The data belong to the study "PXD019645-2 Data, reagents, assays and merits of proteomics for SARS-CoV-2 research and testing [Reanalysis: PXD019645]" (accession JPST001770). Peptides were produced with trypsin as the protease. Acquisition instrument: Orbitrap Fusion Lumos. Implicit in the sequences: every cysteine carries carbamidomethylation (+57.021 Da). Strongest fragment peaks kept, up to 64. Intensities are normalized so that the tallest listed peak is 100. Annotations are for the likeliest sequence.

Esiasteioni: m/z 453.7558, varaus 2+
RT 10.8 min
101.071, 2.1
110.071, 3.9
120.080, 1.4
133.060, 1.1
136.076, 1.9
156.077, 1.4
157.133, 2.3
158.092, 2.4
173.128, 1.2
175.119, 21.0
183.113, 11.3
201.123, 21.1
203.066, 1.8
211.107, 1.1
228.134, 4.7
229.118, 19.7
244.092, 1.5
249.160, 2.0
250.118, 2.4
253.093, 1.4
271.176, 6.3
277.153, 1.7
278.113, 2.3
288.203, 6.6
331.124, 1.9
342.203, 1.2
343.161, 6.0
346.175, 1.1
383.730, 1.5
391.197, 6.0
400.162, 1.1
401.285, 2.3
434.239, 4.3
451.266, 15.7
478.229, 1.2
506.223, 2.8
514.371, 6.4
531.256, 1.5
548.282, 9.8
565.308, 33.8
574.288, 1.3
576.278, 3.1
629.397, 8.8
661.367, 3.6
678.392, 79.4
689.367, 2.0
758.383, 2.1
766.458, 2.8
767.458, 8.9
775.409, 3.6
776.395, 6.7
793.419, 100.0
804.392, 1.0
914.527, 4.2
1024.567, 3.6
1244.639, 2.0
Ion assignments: 136.076 (immonium Y); 158.092 (y(1)-17); 175.119 (y(1)); 201.123 (a(2)); 211.107 (b(2)-18); 228.134 (LN internal); 229.118 (b(2)); 249.160 (YL-28 internal); 250.118 (NY-28 internal); 271.176 (y(2)-17); 277.153 (YL internal); 278.113 (NY internal); 288.203 (y(2)); 342.203 (b(3)); 343.161 (DLN internal); 391.197 (LNY internal); 434.239 (y(3)-17); 451.266 (y(3)); 506.223 (DLNY internal); 548.282 (y(4)-17); 565.308 (y(4)); 661.367 (y(5)-17); 678.392 (y(5)); 775.409 (y(6)-18); 776.395 (y(6)-17); 793.419 (y(6))
Candidate sequences:
1. IDLNYLR, almost certain
Mods: none | Formula: C41H67N11O12 | Theoretical neutral mass: 905.4971 Da | Share of listed intensity explained: 81% | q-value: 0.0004 | Measured neutral mass: 905.497 Da